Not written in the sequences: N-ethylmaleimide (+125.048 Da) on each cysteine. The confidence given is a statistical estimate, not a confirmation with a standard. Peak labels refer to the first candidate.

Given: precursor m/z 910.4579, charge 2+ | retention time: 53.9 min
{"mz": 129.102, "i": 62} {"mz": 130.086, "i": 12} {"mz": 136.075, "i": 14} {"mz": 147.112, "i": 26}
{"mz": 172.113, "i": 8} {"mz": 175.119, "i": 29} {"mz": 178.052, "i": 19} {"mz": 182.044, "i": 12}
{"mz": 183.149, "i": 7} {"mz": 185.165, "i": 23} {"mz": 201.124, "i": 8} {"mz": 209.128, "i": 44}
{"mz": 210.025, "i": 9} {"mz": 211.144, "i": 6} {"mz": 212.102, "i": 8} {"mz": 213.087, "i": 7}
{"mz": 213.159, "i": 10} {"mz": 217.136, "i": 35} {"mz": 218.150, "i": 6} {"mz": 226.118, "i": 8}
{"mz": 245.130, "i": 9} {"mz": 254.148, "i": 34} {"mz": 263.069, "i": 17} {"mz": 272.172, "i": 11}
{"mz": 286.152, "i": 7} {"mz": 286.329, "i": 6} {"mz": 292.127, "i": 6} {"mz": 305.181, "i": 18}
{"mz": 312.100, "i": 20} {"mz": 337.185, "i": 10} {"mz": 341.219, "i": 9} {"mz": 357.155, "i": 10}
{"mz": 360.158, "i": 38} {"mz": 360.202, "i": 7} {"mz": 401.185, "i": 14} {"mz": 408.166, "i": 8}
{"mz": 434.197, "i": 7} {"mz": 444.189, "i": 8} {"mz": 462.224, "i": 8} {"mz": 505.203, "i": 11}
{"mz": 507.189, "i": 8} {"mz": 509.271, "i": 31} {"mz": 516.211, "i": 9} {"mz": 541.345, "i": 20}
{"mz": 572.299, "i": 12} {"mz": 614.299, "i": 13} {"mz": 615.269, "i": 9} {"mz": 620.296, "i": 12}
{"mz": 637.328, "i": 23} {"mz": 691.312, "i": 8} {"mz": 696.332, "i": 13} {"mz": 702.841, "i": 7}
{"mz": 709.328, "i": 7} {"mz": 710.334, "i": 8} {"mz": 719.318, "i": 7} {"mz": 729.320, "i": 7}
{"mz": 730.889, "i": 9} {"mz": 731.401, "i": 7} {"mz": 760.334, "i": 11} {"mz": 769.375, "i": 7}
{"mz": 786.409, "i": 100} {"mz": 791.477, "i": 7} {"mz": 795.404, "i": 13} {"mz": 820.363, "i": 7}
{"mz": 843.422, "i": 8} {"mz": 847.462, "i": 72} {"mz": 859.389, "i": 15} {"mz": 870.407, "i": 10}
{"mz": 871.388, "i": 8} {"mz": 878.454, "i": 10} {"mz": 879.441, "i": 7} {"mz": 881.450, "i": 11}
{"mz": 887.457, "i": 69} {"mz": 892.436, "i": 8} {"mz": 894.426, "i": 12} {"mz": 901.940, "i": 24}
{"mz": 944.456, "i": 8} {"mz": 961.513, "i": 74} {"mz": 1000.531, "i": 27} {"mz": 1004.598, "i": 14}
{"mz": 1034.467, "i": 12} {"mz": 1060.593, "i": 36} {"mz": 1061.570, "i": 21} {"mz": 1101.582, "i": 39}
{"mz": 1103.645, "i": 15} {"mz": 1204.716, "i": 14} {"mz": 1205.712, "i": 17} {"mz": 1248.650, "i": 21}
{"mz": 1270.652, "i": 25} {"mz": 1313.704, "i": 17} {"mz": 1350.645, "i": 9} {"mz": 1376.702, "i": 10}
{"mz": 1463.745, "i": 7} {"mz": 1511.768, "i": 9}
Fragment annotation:
y_1+ +R: 175.119
y_7+: 786.409
y_8+ +T: 887.457
y_9+ +I: 1000.531
y_10+ +T: 1101.582
y_11+ +F: 1248.650
y_12+ +Q: 1376.702
y_13+ +S: 1463.745
b_2+ +CK: 357.155
b_3+ +S: 444.189
b_5+ +QF: 719.318
b_6+ +T: 820.363
y_7-NH3+: 769.375
prec-NH3++: 901.940
ID: CKSQFTITPGSEQIR
Estimated probability: 98%
Modified residues: only the fixed ones
Elemental formula: C78H126N22O26S
Calculated monoisotopic mass: 1818.8934 Da
Precursor error: +4.3 ppm
Cleavages seen: 8 of 14
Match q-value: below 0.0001
Protein: Aconitate hydratase, mitochondrial (Aco2, Q9ER34)
Species: Rattus norvegicus

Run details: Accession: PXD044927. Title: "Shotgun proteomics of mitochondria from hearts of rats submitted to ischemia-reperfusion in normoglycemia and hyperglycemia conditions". Origin (species): Rattus norvegicus. Study of how hyperglycemia affects heart sensitivity to ischemia-reperfusion. Isolated rat hearts were perfused ex vivo with normoglycemic or hyperglycemic Krebs-Henseleit buffer and submitted to ischemia-reperfusion, and cardiac mitochondria were analysed by label-free shotgun proteomics. Mitochondria isolated from perfused hearts; proteins briefly run into SDS-PAGE, single band excised, trypsin digested; label-free LC-MS/MS on Q Exactive HF. Experimental condition: material: cardiac mitochondria; treatment: ex vivo ischemia-reperfusion; medium: hyperglycemic Krebs-Henseleit buffer. enzyme=trypsin. Measurements were performed with Q Exactive HF as the instrument.